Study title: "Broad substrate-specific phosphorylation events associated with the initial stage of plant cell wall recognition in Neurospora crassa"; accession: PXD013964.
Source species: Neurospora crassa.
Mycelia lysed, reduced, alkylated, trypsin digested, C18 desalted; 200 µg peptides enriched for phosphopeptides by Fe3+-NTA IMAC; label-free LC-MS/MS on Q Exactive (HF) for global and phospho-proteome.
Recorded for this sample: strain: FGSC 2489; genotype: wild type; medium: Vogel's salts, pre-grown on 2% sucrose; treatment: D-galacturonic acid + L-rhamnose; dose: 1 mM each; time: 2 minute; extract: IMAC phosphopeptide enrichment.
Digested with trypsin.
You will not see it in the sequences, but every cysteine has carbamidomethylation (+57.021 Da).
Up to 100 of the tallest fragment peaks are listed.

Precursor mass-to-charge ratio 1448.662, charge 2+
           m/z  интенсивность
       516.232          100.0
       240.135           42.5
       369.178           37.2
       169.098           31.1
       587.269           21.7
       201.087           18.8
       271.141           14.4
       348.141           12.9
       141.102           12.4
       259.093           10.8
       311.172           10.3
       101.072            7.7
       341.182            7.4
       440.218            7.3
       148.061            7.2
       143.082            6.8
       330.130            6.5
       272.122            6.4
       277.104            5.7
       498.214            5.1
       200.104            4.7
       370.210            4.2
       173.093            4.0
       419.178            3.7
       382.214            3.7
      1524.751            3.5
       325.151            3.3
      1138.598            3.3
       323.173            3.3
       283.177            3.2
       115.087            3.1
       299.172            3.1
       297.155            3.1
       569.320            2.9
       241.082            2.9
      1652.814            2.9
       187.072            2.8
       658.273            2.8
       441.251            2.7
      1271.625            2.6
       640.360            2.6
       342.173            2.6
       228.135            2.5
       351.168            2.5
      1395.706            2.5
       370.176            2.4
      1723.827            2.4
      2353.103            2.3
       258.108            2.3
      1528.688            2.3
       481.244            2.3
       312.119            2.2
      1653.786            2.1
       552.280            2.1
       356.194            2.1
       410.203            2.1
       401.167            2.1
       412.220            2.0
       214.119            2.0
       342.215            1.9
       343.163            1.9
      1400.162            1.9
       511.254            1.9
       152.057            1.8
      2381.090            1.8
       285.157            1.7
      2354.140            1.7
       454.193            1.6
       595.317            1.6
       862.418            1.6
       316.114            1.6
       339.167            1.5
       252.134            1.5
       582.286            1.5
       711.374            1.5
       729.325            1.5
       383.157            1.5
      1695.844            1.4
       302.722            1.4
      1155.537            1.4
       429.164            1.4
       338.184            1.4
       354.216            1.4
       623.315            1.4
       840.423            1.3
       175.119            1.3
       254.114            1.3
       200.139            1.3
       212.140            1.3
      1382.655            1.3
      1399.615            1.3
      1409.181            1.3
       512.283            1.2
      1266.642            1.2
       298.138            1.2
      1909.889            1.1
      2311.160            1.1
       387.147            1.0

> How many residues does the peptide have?
It contains 29 residues.

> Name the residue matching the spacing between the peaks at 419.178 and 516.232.
The spacing comes out at 97.054. That corresponds to proline (P), residue mass 97.053.

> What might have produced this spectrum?
AAQVQAAAEAARQEEQAGEEEAAAPAAEE
How sure: 0.99

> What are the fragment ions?
516.232	y5
240.135	int AAP
369.178	int PAAE
169.098	int AP
587.269	y6
201.087	int AE
271.141	b3
348.141	y3
141.102	int AP-CO
259.093	y2-H2O
311.172	int AAAP
101.072	immonium Q
148.061	y1
143.082	b2
330.130	y3-H2O
277.104	y2
200.104	int AQ
370.210	b4
173.093	int AE-CO
419.178	y4
1524.751	b15
1138.598	b12
115.087	a2
299.172	int AQV
1652.814	b16
187.072	int GE
228.135	int QV
1395.706	b14
1723.827	b17
2353.103	a24
258.108	int QE
481.244	b5-NH3
552.280	b6-NH3
356.194	int QVQ
401.167	y4-H2O
214.119	int AAA
342.215	a4
343.163	int AAAE
2381.090	b24
862.418	b17^2+
316.114	int GEE
711.374	b8
1695.844	a17
1155.537	b23^2+
623.315	b7-NH3
840.423	b9
254.114	b3-NH3
200.139	int QV-CO
1909.889	b19

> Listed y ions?
y1, y2, y3, y4, y5 and y6.

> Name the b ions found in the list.
b2, b3, b4, b8, b9, b12, b14, b15, b16, b17, b19, b23 and b24.

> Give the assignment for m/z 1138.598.
m/z 1138.598 is b12: the first 12 residues (AAQVQAAAEAAR), charge 1+.